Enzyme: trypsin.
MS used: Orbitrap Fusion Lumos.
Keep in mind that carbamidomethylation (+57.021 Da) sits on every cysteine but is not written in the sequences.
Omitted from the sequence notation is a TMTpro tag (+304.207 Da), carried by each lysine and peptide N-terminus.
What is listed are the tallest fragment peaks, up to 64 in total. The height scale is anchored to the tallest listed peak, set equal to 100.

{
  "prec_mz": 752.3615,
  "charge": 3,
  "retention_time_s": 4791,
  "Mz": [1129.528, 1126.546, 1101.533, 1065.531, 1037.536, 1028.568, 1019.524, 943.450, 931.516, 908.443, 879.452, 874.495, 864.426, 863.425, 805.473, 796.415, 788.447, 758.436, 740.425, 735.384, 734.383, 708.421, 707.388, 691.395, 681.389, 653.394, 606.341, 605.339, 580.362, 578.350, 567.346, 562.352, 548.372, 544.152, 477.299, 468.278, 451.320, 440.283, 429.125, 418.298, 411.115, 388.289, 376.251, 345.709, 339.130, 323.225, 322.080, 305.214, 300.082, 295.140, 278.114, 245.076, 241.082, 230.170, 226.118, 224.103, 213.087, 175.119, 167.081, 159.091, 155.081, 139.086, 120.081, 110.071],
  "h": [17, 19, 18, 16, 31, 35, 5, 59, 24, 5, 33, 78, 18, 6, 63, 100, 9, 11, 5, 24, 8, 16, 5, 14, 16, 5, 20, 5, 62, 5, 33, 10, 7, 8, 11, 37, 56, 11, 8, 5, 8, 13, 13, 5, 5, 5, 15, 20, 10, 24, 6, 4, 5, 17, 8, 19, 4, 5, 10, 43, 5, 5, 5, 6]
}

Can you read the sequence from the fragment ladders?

With m/z 752.3615 and charge 3+, the precursor has a neutral mass of 2254.063 Da.

y ladder (C-terminus first), start = water + proton (19.018):
y1 451.320: +432.302 = K(+304.21)
y2 580.362: +129.042 = E
y3 708.421: +128.059 = Q
y4 805.473: +97.052 = P
y? 1126.546: +321.073 = residues left unassigned
Final y -> MH+: 1128.52 = residues left unassigned

b ions read from the N-terminal end; the starting point is a proton (1.007):
b1 468.278: +467.271 = Y with the terminal +304.21
b2 567.346: +99.068 = V
b3 681.389: +114.043 = N
b4 796.415: +115.026 = D
b5 943.450: +147.035 = M(+15.99)
b6 1129.528: +186.078 = W

Combined: YVNDM(ox)W[321.073 Da]PQEK. These steps give only the mass of each gap.

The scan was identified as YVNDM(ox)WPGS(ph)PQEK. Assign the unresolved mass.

Gap 321.073 -> PGS(ph) (321.073)
Whole peptide: calculated 2254.063 Da, measured 2254.063.

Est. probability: 99%
Labelled peaks: 155.081 (int PG) | 159.091 (W immonium) | 226.118 (int PQ) | 305.214 (cleaved tag) | 322.080 (int PGS(ph)) | 345.709 (y3-H2O++) | 440.283 (a1) | 451.320 (y1) | 468.278 (b1) | 562.352 (y2-H2O) | 567.346 (b2) | 580.362 (y2) | 653.394 (a3) | 681.389 (b3) | 691.395 (y3-NH3) | 708.421 (y3) | 788.447 (y4-NH3) | 796.415 (b4) | 805.473 (y4) | 874.495 (y5-H3PO4) | 879.452 (b5-CH4SO) | 931.516 (y6-H3PO4) | 943.450 (b5) | 1028.568 (y7-H3PO4) | 1065.531 (b6-CH4SO) | 1101.533 (a6) | 1126.546 (y7) | 1129.528 (b6)